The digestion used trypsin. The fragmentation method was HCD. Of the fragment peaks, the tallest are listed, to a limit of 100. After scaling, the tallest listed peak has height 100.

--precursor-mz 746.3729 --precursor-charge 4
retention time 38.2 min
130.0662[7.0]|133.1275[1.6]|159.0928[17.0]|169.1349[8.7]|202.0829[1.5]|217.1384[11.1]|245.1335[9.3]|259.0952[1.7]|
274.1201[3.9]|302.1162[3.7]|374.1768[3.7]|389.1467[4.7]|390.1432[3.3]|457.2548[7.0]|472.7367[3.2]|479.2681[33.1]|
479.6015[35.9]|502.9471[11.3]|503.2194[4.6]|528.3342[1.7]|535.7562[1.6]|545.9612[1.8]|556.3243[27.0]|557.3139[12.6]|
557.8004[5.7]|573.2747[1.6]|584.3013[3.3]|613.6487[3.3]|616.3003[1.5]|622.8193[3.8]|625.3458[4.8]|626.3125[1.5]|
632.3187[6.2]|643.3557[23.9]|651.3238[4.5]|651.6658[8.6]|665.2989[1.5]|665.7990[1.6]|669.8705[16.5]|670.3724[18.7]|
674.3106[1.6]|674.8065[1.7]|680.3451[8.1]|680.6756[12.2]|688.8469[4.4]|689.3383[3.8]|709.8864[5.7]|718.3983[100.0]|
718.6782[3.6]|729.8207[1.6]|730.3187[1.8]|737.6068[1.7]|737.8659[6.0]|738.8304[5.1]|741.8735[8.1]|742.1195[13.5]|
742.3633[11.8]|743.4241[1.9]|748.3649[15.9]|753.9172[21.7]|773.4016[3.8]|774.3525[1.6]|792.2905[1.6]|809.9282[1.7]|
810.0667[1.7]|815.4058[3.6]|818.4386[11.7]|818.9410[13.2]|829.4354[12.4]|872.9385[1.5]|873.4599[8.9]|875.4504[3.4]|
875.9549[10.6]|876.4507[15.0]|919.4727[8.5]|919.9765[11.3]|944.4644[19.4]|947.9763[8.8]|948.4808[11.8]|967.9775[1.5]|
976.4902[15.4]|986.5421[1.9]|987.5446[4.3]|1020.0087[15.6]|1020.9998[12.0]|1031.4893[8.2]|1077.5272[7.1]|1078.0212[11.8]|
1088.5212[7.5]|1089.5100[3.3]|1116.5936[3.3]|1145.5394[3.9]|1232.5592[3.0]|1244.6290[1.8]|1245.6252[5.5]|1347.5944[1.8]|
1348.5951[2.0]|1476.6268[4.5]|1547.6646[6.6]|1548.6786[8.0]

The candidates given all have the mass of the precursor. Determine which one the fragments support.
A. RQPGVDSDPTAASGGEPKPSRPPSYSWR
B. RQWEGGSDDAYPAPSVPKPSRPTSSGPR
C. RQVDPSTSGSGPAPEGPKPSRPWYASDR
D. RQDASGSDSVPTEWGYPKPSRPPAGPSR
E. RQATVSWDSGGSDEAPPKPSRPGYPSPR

Select E (RQATVSWDSGGSDEAPPKPSRPGYPSPR).

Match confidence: 99%
Interpreted peaks:
159.0928	Imm-W
202.0829	internal-SGG
274.1201	internal-SW
302.1162	internal-WD
389.1467	internal-SWD
457.2548	b(4)
472.7367	b(8)^2
479.2681	y(13)^3
479.6015	y(13)^3+i
502.9471	y(14)^3
535.7562	b(10)-18^2
545.9612	y(15)^3
556.3243	b(5)
573.2747	b(11)^2
584.3013	y(16)^3
625.3458	b(6)-18
632.3187	y(18)^3
643.3557	b(6)
651.3238	y(19)^3
665.2989	b(13)-18^2
665.7990	b(13)-17^2
669.8705	y(12)^2
670.3724	y(12)^2+i
674.3106	b(13)^2
674.8065	b(13)^2+i
680.3451	y(20)^3
680.6756	y(20)^3+i
709.8864	y(13)-17^2
718.3983	y(13)^2
718.6782	y(21)^3
729.8207	b(14)-18^2
730.3187	b(14)-17^2
738.8304	b(14)^2
741.8735	p-18^4
742.1195	p-17^4
753.9172	y(14)^2
773.4016	y(7)
774.3525	b(15)^2
809.9282	y(15)-17^2
818.4386	y(15)^2
818.9410	y(15)^2+i
829.4354	b(7)
875.9549	y(16)^2
876.4507	y(16)^2+i
919.4727	y(17)^2
919.9765	y(17)^2+i
944.4644	b(8)
947.9763	y(18)^2
948.4808	y(18)^2+i
967.9775	y(19)-17^2
976.4902	y(19)^2
1020.0087	y(20)^2
1031.4893	b(9)
1077.5272	y(21)^2
1078.0212	y(21)^2+i
1088.5212	b(10)
1145.5394	b(11)
1232.5592	b(12)
1347.5944	b(13)
1348.5951	b(13)+i
1476.6268	b(14)
1547.6646	b(15)
1548.6786	b(15)+i